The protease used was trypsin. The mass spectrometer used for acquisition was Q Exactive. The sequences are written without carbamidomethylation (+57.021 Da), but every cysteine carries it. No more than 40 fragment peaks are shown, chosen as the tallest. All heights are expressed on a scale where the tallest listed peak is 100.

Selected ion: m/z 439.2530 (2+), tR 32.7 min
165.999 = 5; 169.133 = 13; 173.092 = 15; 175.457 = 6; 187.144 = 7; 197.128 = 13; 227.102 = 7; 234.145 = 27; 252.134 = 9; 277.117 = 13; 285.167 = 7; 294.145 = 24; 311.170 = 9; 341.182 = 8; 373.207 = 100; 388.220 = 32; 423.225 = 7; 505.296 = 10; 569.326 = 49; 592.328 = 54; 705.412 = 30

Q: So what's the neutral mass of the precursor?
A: 876.491 Da, obtained as 2 × (m/z − 1.00728).

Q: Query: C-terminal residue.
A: Lysine, i.e. K.

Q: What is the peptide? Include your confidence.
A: ATLSGTISK
Confidence in the match: 0.99
Other possibilities: n/a

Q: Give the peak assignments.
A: 234.145: y2, 505.296: y5, 592.328: y6, 705.412: y7, 173.092: b2, 373.207: b4